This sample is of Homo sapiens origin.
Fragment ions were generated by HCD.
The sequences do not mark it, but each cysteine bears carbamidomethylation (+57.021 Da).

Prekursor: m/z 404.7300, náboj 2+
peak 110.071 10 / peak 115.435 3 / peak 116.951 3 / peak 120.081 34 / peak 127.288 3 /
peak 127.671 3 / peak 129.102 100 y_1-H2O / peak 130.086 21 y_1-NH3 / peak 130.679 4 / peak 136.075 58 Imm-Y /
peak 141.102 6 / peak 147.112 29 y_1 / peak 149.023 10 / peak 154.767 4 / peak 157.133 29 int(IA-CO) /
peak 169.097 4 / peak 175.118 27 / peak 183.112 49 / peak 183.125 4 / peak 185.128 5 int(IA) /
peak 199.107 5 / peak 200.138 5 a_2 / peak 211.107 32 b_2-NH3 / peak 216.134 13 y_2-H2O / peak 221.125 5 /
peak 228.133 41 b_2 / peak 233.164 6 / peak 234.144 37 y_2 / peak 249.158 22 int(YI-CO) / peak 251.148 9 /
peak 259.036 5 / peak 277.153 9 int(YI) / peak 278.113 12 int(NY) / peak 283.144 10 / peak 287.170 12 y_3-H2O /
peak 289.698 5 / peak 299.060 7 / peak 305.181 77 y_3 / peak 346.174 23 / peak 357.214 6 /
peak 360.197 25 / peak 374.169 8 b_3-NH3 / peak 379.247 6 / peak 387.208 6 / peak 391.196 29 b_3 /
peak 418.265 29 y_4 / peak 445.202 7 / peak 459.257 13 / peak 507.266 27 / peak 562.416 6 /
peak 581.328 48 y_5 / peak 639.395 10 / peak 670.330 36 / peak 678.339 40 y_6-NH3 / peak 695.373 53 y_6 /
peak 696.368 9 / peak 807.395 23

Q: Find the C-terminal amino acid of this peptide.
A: Residue: lysine (K).

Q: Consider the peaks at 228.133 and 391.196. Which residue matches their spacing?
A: The spacing comes out at 163.063. That corresponds to tyrosine (Y), residue mass 163.063.

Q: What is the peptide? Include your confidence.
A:
1) LNYIASK [confident]

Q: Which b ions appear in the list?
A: b2 and b3.

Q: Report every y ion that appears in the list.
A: y1, y2, y3, y4, y5 and y6.

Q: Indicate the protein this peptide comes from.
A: Glutathione S-transferase A1 (GSTA1, P08263), residues 72 to 78; the same sequence is also encoded elsewhere (other genes: 3).

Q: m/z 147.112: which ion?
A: The m/z 147.112 peak is y_1, meaning the last residue (K), charge 1+.